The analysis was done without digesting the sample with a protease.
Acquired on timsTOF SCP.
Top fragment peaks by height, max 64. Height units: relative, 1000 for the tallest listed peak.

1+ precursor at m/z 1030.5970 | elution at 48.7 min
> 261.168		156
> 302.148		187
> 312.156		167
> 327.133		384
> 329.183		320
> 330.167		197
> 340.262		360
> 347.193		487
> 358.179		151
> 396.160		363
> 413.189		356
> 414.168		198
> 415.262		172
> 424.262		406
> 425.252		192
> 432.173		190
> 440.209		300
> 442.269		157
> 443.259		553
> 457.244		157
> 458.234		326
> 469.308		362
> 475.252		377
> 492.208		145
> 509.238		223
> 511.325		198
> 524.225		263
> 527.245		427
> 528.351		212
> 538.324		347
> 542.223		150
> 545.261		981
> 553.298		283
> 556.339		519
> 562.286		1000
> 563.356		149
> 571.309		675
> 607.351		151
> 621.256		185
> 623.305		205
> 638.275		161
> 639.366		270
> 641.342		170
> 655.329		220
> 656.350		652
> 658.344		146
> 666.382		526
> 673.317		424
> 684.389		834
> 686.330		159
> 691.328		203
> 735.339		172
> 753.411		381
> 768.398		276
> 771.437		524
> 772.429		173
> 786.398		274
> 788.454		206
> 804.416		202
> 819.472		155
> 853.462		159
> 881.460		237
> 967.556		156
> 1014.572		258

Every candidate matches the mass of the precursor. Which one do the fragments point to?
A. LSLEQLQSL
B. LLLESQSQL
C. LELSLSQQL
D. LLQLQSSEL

The peptide is LLLESQSQL (B).

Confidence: 99%
Peaks accounted for: 562.29 -> y(5), 545.26 -> y(5)-NH3, 684.39 -> b(6), 443.26 -> LLES internal, 666.38 -> b(6)-H2O, 771.44 -> b(7), 556.34 -> b(5), 347.19 -> y(3), 673.32 -> y(6)-H2O, 753.41 -> b(7)-H2O, 475.25 -> y(4), 469.31 -> b(4), 340.26 -> b(3), 538.32 -> b(5)-H2O, 458.23 -> y(4)-NH3, 329.18 -> y(3)-H2O, 786.40 -> y(7)-H2O, 881.46 -> b(8)-H2O, 691.33 -> y(6), 804.42 -> y(7), 330.17 -> LES internal, 432.17 -> ESQS internal, 772.43 -> b(7) 13C, 312.16 -> LES-H2O internal, 457.24 -> y(4)-H2O